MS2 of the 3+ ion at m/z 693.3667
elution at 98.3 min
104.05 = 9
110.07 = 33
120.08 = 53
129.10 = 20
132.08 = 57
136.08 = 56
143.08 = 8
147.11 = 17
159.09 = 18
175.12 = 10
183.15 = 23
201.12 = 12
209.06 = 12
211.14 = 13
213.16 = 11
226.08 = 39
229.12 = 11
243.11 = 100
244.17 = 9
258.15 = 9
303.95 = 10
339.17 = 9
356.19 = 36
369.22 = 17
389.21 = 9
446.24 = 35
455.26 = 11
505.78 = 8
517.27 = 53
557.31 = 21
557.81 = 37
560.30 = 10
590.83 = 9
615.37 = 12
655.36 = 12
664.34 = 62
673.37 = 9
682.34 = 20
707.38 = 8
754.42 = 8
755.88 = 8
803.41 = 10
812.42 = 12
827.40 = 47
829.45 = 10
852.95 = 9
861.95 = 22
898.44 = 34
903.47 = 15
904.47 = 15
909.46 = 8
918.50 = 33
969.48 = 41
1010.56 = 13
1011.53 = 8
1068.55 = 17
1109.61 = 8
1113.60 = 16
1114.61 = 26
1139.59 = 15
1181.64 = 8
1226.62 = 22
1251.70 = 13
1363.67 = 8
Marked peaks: 147.11 [y1 +K] | 389.21 [y3 +NQ] | 446.24 [y4 +G] | 517.27 [y5 +A] | 664.34 [y6 +F] | 827.40 [y7 +Y] | 898.44 [y8 +A] | 969.48 [y9 +A] | 1068.55 [y10 +V] | 1139.59 [y11 +A] | 1226.62 [y12 +S] | 1363.67 [y13 +H] | 682.34 [y13^2] | 755.88 [y14^2 +F] | 812.42 [y15^2 +L] | 861.95 [y16^2 +V] | 918.50 [y17^2 +L] | 243.11 [b2 +NQ] | 356.19 [b3 +L] | 455.26 [b4 +V] | 505.78 [b9^2] | 1109.61 [b10 +V] | 590.83 [b11^2 +A] | 1251.70 [b12 +A] | 129.10 [y1-18] | 258.15 [y2-17] | 803.41 [y15-18^2] | 852.95 [y16-18^2] | 226.08 [b2-17] | 339.17 [b3-17] | 143.08 [int AA] | 213.16 [int LV] | 110.07 [immonium H] | 120.08 [immonium F] | 136.08 [immonium Y]
Peptide: NQLVLFHSAVAAYFAGNQK - 0.99
Mods: none; Molecular formula: C96H144N26O26; Precursor error: +1.8 ppm; Cleavages seen: 16 of 18; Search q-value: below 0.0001; Residues whose order the peaks leave open: N1-Q2, N17-Q18

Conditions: The sample was sourced from Mus musculus. Recorded for this sample: genotype: wild type; health: healthy. Digestion was done with trypsin. Mass spectrometer Q Exactive HF-X, fragmentation HCD.